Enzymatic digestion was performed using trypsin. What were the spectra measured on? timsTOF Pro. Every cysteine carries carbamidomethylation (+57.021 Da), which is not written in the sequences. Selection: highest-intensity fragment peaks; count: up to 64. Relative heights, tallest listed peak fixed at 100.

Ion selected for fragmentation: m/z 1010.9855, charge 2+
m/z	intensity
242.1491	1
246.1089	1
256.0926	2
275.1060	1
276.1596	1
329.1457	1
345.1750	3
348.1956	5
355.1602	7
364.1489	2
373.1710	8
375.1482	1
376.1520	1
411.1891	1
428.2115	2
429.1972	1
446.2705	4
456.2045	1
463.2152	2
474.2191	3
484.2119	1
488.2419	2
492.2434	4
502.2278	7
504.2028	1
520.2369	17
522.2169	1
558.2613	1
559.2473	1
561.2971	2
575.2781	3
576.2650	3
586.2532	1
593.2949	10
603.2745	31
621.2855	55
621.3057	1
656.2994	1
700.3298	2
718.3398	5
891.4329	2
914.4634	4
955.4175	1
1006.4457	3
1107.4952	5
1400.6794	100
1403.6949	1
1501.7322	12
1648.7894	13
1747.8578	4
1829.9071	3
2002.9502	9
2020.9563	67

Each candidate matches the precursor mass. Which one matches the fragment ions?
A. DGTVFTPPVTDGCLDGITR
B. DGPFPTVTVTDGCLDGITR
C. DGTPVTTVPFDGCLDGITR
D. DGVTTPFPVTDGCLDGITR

Candidate A.

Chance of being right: 0.99
Annotation: 246.1089 [a(3)], 256.0926 [b(3)-H2O], 345.1750 [a(4)], 355.1602 [b(4)-H2O], 373.1710 [b(4)], 446.2705 [y(4)], 492.2434 [a(5)], 502.2278 [b(5)-H2O], 520.2369 [b(5)], 561.2971 [y(5)], 593.2949 [a(6)], 603.2745 [b(6)-H2O], 621.2855 [b(6)], 700.3298 [b(7)-H2O], 718.3398 [b(7)], 891.4329 [y(8)], 914.4634 [b(9)], 1006.4457 [y(9)], 1107.4952 [y(10)], 1400.6794 [y(13)], 1501.7322 [y(14)], 1648.7894 [y(15)], 1747.8578 [y(16)], 2020.9563 [p]